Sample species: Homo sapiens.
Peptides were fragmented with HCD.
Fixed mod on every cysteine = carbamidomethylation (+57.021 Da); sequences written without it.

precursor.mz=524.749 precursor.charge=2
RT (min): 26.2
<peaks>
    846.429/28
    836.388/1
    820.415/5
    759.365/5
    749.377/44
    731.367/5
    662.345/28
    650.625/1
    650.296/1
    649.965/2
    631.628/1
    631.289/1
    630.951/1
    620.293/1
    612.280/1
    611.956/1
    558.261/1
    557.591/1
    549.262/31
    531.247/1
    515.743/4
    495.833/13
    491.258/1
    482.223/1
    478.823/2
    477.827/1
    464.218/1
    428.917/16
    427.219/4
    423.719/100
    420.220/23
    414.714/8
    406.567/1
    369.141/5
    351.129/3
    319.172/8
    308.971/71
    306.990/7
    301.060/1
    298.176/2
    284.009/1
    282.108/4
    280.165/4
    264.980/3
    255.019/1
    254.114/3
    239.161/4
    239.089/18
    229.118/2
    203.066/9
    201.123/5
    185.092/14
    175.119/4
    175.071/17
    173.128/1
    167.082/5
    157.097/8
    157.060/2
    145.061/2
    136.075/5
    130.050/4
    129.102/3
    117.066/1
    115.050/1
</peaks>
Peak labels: y1 +R = 175.119, y3 +GS = 319.172, y4 +T = 420.220, y5 +E = 549.262, y6 +L = 662.345, y7 +S = 749.377, y8 +P = 846.429, y8 2+ = 423.719, b2 +DS = 203.066, y5-H2O = 531.247, y7-H2O = 731.367, y8-H2O 2+ = 414.714, b3-H2O = 282.108, b4-H2O = 369.141, b5-H2O = 482.223, a2 = 175.071, p-H2O 2+ = 515.743, int. GS-CO = 117.066, int. GS = 145.061, int. SP-CO = 157.097, int. SP-H2O = 167.082, int. SL-CO = 173.128, int. SP = 185.092, int. SL = 201.123, int. PSL-H2O = 280.165, int. PSL = 298.176, int. PSLE = 427.219
Possible identities:
1. DSPSLETGSR (0.99)
Mods: none
Measured neutral mass: 1047.483 Da
Order taken from the database: D1-S2, G8-S9